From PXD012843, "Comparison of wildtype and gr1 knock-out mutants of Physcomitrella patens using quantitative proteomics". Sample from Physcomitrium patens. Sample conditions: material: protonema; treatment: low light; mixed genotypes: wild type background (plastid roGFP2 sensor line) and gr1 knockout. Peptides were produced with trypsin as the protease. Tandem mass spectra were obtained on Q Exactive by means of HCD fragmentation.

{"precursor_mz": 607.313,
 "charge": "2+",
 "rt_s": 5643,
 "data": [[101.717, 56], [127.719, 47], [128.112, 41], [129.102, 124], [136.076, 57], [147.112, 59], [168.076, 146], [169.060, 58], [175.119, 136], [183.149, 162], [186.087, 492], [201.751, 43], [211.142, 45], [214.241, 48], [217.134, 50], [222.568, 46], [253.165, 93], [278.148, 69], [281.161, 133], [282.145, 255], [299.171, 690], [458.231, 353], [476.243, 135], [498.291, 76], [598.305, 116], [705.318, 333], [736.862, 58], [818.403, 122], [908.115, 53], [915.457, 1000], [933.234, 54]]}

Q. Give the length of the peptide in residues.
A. Residue count: 12.

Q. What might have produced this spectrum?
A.
1. QGIPLGGDSVDR (99%)

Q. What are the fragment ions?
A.
168.076: b2-H2O
169.060: b2-NH3
175.119: y1
183.149: internal IP-CO
186.087: b2
211.142: internal IP
281.161: b3-H2O
282.145: b3-NH3
299.171: b3
458.231: y9 2+
476.243: y4
598.305: p-H2O 2+
705.318: y7
818.403: y8
915.457: y9

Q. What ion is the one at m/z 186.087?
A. At m/z 186.087 the ion is b2, which denotes the first 2 residues (QG), charge 1+.

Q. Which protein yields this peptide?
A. TCHQD class glutathione S-transferase (TCHQD5, K9Y428), residues 197 to 208 (not unique: other genes encoding it, 1).